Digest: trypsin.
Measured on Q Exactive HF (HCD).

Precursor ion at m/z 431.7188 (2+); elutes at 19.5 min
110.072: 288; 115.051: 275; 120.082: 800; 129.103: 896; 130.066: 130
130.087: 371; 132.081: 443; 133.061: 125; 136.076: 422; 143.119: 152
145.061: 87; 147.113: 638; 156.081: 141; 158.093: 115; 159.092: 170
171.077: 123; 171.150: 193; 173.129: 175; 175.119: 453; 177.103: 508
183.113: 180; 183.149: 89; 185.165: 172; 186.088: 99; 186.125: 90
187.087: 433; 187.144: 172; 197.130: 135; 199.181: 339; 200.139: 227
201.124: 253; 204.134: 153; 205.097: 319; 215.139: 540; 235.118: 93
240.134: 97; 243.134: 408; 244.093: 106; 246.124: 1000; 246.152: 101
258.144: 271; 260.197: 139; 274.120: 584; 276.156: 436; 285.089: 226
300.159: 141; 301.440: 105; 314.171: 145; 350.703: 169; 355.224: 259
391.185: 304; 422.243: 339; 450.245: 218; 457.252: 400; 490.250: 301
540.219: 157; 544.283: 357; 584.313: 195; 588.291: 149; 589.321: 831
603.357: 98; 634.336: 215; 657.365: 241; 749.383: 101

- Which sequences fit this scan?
  1. SWVVDEK, probability 0.99

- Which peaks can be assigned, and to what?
  246.124 is a2+, 129.103 is y1-H2O+, 589.321 is y5+, 147.113 is y1+, 274.120 is b2+, 276.156 is y2+, 130.087 is y1-NH3+, 391.185 is y3+, 490.250 is y4+, 258.144 is y2-H2O+, 159.092 is Imm-W, 314.171 is VVD internal

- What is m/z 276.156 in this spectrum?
  m/z 276.156 corresponds to y2+, i.e. the last 2 residues (EK), charge 1+.

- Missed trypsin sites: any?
  No missed sites.